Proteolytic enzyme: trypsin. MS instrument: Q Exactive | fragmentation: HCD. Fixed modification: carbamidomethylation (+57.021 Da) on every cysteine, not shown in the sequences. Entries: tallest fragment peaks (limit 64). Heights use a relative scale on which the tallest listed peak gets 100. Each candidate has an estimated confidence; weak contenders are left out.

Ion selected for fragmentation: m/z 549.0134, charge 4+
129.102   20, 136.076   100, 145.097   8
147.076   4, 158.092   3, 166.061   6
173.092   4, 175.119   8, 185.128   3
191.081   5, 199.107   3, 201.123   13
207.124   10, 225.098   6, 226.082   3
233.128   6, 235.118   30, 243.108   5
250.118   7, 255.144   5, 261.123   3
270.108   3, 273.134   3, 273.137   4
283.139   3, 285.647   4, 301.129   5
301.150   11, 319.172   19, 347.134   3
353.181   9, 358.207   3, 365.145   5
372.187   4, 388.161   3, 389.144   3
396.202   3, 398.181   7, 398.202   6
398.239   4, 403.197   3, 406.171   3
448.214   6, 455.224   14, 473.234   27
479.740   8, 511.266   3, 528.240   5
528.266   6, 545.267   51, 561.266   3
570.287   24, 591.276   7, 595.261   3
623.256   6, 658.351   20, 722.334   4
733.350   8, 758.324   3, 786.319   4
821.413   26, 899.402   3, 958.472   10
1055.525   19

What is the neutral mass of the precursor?
That works out to 2192.024 Da: (m/z − 1.00728) × 4.

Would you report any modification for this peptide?
No modification to report.

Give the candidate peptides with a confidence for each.
TAKGDPYQNYPHYIPEGSR
Estimated confidence: 99%

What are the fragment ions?
136.076 is Imm-Y, 145.097 is a2, 158.092 is y1-NH3, 173.092 is b2, 175.119 is y1, 207.124 is internal-PH-CO, 233.128 is internal-PY-CO, 235.118 is internal-PH, 243.108 is internal-QN, 261.123 is internal-PY, 270.108 is internal-GDP, 273.134 is internal-HY-CO, 273.137 is y5²⁺, 285.647 is b6²⁺, 301.129 is internal-HY, 301.150 is internal-KGD, 319.172 is y3, 358.207 is b4, 372.187 is internal-AKGD, 398.181 is internal-YPH, 398.202 is internal-KGDP, 406.171 is internal-YQN, 448.214 is y4, 455.224 is b5-H2O, 473.234 is b5, 479.740 is y8²⁺, 511.266 is internal-PHYI, 528.240 is y5-NH3, 528.266 is y9²⁺, 545.267 is y5, 570.287 is b6, 658.351 is y6, 722.334 is y12-NH3²⁺, 733.350 is b7, 821.413 is y7, 958.472 is y8, 1055.525 is y9

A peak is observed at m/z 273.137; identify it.
m/z 273.137 = y5²⁺; the last 5 residues (PEGSR), charge 2+.

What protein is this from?
Hydrazine synthase subunit alpha (kuste2861, Q1Q0T2, Kuenenia stuttgartiensis), residues 67 to 85.

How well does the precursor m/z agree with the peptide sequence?
The expected m/z is 549.0144, making the error -1.9 ppm.

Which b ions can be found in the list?
b2, b4, b5, b6 and b7.